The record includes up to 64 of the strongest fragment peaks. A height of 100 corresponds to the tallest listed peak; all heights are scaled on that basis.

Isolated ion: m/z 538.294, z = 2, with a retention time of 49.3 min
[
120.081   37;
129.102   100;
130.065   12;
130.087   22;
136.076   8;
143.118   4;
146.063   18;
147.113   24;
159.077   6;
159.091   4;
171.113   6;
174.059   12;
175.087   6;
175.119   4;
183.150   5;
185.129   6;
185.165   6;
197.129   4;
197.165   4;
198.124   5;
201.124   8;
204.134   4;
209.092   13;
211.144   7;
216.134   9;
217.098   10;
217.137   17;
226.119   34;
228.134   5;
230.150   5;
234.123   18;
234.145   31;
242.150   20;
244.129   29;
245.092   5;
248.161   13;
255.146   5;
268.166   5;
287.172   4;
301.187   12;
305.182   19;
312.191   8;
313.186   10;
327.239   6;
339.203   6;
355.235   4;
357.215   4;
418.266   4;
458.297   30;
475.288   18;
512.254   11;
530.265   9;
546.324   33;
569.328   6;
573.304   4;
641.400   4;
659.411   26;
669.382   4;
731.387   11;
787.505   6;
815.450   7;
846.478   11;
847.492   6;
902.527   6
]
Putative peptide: [+42.0106]-MDKLAGLASK (0.99)
Elemental formula: C46H82N12O15S
Calculated mass: 1074.5743 Da
Intensity explained: 49%
Backbone bonds with an ion: 9 of 9
Order taken from the database: none
Identified fragments: 147.113 -> y1 | 234.145 -> y2 | 305.182 -> y3 | 418.266 -> y4 | 475.288 -> y5 | 546.324 -> y6 | 659.411 -> y7 | 787.505 -> y8 | 902.527 -> y9 | 174.059 -> b1 | 530.265 -> b4 | 129.102 -> y1-H2O | 130.087 -> y1-NH3 | 216.134 -> y2-H2O | 287.172 -> y3-H2O | 641.400 -> y7-H2O | 512.254 -> b4-H2O | 146.063 -> a1 | 242.150 -> int. LAG | 313.186 -> int. AGLA | 355.235 -> int. LAGL | 357.215 -> int. DKL

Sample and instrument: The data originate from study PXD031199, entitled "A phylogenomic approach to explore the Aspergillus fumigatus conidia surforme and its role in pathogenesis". Recorded for this sample: material: conidial surface peptides (trypsin shaving); medium: potato dextrose agar. Cleaved with trypsin. Instrument = Q Exactive HF.